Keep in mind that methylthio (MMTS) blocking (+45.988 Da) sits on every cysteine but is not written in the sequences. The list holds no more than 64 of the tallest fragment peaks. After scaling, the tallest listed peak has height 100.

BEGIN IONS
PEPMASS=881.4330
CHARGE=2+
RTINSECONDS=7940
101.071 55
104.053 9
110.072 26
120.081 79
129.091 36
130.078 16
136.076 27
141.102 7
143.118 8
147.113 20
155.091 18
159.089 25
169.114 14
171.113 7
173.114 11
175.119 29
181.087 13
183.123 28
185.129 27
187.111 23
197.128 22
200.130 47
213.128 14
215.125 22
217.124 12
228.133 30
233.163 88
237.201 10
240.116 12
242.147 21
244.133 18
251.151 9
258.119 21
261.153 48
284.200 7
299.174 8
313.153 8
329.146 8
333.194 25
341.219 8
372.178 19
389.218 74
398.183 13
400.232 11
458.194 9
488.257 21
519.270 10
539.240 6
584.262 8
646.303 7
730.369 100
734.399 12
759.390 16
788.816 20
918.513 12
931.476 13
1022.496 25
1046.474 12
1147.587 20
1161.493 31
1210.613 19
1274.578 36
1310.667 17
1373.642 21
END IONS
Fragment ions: {"730.37": "y5", "233.16": "a2", "120.08": "immonium F", "389.22": "b3", "101.07": "immonium Q", "1274.58": "y10", "1161.49": "y9", "159.09": "immonium W", "333.19": "y2", "1373.64": "y11", "147.11": "y1", "398.18": "internal PNW", "1046.47": "y8", "519.27": "y3", "341.22": "internal IQV", "584.26": "internal PNWW"}
Possible identities:
1. FIQVLDNSDPNWWK - confident
Molecular formula: C83H116N20O23 | Calculated mass: 1760.8522 Da | Precursor mass error: -0.4 ppm | Intensity explained: 42% | Backbone bonds with an ion: 8 of 13 | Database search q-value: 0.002 | From protein: Growth factor receptor-bound protein 2 (GRB2, Q07883) | Location: 182-195 | Measured neutral mass: 1760.851 Da

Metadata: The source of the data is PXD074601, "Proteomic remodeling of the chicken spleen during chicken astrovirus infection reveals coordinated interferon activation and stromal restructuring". The sample comes from Gallus gallus. Sample conditions: strain: specific-pathogen-free White Leghorn; material: spleen; time: 4 days post-infection. Proteins were cut into peptides with trypsin. Source instrument: Q Exactive.